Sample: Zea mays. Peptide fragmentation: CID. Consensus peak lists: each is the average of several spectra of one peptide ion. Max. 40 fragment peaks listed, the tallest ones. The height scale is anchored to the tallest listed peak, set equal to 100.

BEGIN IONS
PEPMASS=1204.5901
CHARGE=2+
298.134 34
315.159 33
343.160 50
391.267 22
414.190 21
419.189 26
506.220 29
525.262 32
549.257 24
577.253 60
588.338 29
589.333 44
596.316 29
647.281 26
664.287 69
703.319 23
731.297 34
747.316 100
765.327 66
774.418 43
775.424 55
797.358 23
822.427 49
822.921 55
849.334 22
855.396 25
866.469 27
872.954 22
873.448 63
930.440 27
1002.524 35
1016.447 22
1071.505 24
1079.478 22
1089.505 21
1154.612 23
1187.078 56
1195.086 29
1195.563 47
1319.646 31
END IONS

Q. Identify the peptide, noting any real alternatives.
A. DNIYASTPQVETSDIWIQTAR
Conf.: 99%

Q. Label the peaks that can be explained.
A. y5 at 588.338, y6 at 774.418, y8 at 1002.524, y14^2+ at 822.427, y15^2+ at 872.954, b3 at 343.160, b4 at 506.220, b5 at 577.253, b6 at 664.287, b7 at 765.327, b10 at 1089.505, b7-H2O at 747.316, b10-H2O at 1071.505, a3 at 315.159, a5 at 549.257, prec-H2O^2+ at 1195.563, int(STPQ) at 414.190, y14^2+ M+1 at 822.921

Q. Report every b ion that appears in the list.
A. b3, b4, b5, b6, b7 and b10.

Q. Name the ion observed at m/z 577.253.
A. m/z 577.253 corresponds to b5, i.e. the first 5 residues (DNIYA), charge 1+.

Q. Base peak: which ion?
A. The peak at m/z 747.316 belongs to b7-H2O, i.e. the first 7 residues (DNIYAST), charge 1+ after loss of water.